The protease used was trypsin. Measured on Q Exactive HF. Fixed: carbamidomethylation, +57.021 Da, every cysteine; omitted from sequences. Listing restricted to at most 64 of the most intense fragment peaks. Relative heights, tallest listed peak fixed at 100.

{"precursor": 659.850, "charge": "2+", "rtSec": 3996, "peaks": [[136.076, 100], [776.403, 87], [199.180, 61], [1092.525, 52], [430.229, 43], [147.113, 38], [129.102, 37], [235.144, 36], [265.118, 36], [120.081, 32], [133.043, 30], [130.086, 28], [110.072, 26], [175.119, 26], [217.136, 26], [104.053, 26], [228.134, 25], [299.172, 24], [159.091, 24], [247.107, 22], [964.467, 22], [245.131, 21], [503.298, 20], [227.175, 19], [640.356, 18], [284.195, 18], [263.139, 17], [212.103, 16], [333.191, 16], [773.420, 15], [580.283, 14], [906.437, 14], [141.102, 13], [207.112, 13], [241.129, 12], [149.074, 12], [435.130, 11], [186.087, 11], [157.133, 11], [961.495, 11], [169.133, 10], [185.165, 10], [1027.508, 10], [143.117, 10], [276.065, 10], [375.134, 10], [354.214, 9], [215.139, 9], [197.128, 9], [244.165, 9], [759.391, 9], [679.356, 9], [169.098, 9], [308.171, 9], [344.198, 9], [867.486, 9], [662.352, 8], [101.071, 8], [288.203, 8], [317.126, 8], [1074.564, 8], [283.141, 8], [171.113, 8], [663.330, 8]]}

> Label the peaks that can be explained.
104.053 (immonium M), 136.076 (immonium Y), 175.119 (y_1), 186.087 (internal GAG), 199.180 (a_2), 227.175 (b_2), 228.134 (internal VGA), 284.195 (b_3), 299.172 (internal IGAG), 317.126 (internal GAGM), 580.283 (y_6), 640.356 (b_7), 679.356 (y_7), 776.403 (y_8), 867.486 (b_10), 964.467 (y_10), 1092.525 (y_12)

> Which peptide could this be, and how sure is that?
IIGAGMPVGAYGGR
Reliability: secure

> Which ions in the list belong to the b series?
b2, b3, b7 and b10.